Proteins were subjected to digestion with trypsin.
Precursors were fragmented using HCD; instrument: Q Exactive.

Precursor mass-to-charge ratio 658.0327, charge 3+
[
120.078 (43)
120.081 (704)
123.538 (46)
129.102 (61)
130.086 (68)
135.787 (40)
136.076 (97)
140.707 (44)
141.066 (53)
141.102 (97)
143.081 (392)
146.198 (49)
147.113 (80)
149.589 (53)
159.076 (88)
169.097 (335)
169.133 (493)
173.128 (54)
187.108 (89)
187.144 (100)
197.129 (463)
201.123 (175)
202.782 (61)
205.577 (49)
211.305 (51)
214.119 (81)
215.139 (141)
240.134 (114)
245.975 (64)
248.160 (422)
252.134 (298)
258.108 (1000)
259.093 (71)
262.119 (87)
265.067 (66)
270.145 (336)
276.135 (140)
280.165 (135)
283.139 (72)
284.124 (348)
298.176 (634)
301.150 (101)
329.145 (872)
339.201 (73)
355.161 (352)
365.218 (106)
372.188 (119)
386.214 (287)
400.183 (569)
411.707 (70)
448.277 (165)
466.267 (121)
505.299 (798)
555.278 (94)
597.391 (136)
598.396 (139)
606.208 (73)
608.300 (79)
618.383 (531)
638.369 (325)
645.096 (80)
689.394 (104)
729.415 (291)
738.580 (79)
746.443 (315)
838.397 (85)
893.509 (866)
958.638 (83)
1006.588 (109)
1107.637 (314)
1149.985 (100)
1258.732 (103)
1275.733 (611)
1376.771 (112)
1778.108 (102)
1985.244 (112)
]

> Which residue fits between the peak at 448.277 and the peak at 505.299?
The gap equals 57.022 and corresponds to glycine (G), which has a residue mass of 57.021.

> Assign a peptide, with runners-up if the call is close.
{"AADAAPVTPATLFQIGSITK": 0.99}

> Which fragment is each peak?
120.081 is imm(F), 129.102 is y1-H2O+, 130.086 is y1-NH3+, 141.102 is int(AP-CO), 143.081 is b2+, 147.113 is y1+, 169.097 is int(AP), 169.133 is int(PV-CO), 173.128 is int(VT-CO), 187.144 is int(TL-CO), 197.129 is int(PV), 201.123 is int(VT), 215.139 is int(TL), 240.134 is int(AAP), 248.160 is y2+, 252.134 is int(TPA-H2O), 258.108 is b3+, 270.145 is int(TPA), 276.135 is int(FQ), 280.165 is int(PVT-H2O), 298.176 is int(PVT), 301.150 is a4+, 329.145 is b4+, 339.201 is int(AAPV), 355.161 is int(DAAP), 372.188 is a5+, 400.183 is b5+, 448.277 is y4+, 466.267 is int(PVTPA), 505.299 is y5+, 618.383 is y6+, 638.369 is y12++, 729.415 is y7-NH3+, 746.443 is y7+, 893.509 is y8+, 1006.588 is y9+, 1107.637 is y10+, 1275.733 is y12+, 1376.771 is y13+